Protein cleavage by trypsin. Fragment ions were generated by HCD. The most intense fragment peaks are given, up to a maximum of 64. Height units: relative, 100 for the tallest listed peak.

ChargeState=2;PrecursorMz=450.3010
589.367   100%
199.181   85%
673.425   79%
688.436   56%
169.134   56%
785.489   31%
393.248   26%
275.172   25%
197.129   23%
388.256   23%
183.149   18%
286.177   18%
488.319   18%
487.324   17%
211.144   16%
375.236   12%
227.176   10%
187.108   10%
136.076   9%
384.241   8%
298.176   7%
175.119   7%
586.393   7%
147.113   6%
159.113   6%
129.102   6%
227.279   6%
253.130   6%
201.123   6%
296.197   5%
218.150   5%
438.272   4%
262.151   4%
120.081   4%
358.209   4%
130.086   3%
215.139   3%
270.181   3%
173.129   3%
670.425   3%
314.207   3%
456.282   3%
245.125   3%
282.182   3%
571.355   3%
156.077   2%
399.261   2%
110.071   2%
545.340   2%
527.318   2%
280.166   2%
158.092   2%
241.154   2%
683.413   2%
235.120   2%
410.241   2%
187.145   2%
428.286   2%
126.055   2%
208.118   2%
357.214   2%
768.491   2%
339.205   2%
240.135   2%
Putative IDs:
1. LISVVLGAK | secure
Molecular formula: C42H78N10O11; Calculated mass: 898.5852 Da; Precursor mass error: +2.5 ppm; Intensity explained: 39%; Measured neutral mass: 898.587 Da; Residues whose order the peaks leave open: none
Marked peaks:
129.102 y1-H2O+
130.086 y1-NH3+
147.113 y1+
199.181 a2+
201.123 y2-NH3+
218.150 y2+
227.176 b2+
270.181 int. VLG
275.172 y3+
286.177 int. SVV
296.197 b3-H2O+
314.207 b3+
388.256 y4+
399.261 int. ISVV
487.324 y5+
586.393 y6+
673.425 y7+
768.491 y8-H2O+